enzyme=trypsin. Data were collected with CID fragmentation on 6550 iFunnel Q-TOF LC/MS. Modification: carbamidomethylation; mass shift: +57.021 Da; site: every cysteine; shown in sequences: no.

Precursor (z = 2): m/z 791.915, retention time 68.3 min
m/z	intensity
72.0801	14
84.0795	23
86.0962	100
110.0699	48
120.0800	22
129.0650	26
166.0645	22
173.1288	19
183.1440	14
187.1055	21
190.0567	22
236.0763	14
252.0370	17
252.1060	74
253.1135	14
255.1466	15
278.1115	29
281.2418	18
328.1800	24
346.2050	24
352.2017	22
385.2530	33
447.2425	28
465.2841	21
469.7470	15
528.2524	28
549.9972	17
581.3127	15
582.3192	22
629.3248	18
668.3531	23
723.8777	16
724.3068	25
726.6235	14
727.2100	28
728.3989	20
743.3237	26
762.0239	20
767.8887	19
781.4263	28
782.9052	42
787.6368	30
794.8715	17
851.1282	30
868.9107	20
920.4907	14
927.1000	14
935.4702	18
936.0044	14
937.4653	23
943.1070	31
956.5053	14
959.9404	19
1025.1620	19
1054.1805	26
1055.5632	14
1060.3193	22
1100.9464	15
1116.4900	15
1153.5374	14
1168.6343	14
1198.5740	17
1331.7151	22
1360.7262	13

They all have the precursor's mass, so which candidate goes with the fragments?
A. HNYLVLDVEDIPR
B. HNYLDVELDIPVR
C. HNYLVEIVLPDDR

HNYLVLDVEDIPR, candidate A. The number of matched b and y ions is 10 for A, 5 for B and 6 for C.

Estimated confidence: 99%
Annotation:
385.2530: y3
629.3248: y5
728.3989: y6
956.5053: y8
1055.5632: y9
1168.6343: y10
1331.7151: y11
252.1060: b2
528.2524: b4
1198.5740: b10
255.1466: y2-NH3
469.7470: y8-H2O++
937.4653: b8-NH3
782.9052: p-H2O++
72.0801: immonium V
86.0962: immonium L/I
110.0699: immonium H